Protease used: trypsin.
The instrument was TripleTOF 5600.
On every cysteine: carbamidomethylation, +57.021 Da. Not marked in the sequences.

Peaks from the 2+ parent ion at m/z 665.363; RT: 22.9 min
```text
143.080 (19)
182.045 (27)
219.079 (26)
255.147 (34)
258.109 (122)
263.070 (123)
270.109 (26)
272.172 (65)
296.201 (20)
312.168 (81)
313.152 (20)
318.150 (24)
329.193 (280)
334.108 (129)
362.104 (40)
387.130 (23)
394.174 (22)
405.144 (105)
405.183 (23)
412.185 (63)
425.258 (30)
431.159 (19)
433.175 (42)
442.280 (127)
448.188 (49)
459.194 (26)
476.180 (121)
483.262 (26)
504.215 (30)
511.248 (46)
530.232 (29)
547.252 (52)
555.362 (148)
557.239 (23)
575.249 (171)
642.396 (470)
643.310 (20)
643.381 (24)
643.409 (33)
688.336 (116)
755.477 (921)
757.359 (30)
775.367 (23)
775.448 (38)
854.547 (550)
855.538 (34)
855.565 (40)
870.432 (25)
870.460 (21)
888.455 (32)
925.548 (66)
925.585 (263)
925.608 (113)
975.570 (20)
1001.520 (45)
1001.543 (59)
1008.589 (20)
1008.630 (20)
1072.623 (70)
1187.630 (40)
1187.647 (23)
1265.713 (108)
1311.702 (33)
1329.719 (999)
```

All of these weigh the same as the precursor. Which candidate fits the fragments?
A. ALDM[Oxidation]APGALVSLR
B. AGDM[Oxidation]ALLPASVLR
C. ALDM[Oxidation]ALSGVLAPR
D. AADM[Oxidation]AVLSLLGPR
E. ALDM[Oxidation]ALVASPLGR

It is D, AADM[Oxidation]AVLSLLGPR.

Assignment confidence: very strong
Fragment annotation: {"143.080": "b2", "219.079": "int(M[Oxidation]A)", "255.147": "y2-17", "258.109": "b3", "263.070": "int(DM[Oxidation])", "272.172": "y2", "312.168": "y3-17", "318.150": "int(M[Oxidation]AV)", "329.193": "y3", "334.108": "int(ADM[Oxidation])", "387.130": "b4-18", "405.144": "b4", "412.185": "b5-64", "433.175": "int(DM[Oxidation]AV)", "442.280": "y4", "448.188": "a5", "476.180": "b5", "511.248": "b6-64", "547.252": "a6", "555.362": "y5", "557.239": "b6-18", "575.249": "b6", "642.396": "y6", "688.336": "b7", "755.477": "y7", "757.359": "b8-18", "775.367": "b8", "854.547": "y8", "870.432": "b9-18", "888.455": "b9", "925.585": "y9", "1001.543": "b10", "1072.623": "y10", "1187.647": "y11", "1329.719": "prec"}